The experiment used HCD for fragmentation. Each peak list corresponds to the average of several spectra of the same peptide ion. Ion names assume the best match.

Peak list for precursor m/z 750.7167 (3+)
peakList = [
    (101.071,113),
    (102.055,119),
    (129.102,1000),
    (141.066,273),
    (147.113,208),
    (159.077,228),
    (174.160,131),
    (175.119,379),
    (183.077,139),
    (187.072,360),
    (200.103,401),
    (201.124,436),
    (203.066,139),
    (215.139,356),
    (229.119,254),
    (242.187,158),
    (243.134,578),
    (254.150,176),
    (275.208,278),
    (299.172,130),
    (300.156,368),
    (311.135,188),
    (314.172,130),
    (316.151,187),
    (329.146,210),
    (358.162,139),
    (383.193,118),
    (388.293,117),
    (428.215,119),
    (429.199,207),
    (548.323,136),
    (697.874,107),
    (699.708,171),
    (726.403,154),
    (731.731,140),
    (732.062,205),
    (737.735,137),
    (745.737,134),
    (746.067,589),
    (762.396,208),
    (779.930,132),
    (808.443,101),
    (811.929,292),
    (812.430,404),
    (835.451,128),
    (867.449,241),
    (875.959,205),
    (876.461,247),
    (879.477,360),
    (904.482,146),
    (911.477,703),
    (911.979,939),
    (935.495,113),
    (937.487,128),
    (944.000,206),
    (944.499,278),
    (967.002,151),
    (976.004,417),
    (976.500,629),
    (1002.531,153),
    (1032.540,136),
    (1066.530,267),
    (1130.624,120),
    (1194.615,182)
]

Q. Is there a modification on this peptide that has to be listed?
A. Modified: yes (oxidation on M15 and carbamidomethylation on C16).

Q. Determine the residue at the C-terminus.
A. That is lysine (K).

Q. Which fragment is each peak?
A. 147.113 y1 +K | 275.208 y2 +K | 388.293 y3 +L | 548.323 y4 +C(cam) | 808.443 y6 +LM(ox) | 937.487 y7 +E | 1066.530 y8 +E | 1194.615 y9 +K | 697.874 y11²⁺ +SL | 762.396 y12²⁺ +E | 811.929 y13²⁺ +V | 875.959 y14²⁺ +Q | 911.477 y15²⁺ +A | 976.004 y16²⁺ +E | 1032.540 y17²⁺ +L | 187.072 b2 +AD | 300.156 b3 +L | 429.199 b4 +E | 129.102 y1-H2O | 1002.531 y8-CH4SO | 1130.624 y9-CH4SO | 779.930 y13-CH4SO²⁺ | 867.449 y14-NH3²⁺ | 879.477 y15-CH4SO²⁺ | 944.000 y16-CH4SO²⁺ | 967.002 y16-H2O²⁺ | 159.077 a2 | 299.172 internal AQV | 311.135 internal EAQ-H2O | 314.172 internal LEA | 316.151 internal VES | 329.146 internal EAQ | 358.162 internal DLE | 428.215 internal EAQV | 101.071 Imm-Q | 102.055 Imm-E | 812.430 y13²⁺ 13C | 876.461 y14²⁺ 13C | 911.979 y15²⁺ 13C | 944.499 y16-CH4SO²⁺ 13C | 976.500 y16²⁺ 13C

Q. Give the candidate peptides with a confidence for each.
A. ADLEAQVESLKEELM(ox)C(cam)LKK
Confidence in the match: secure, 99%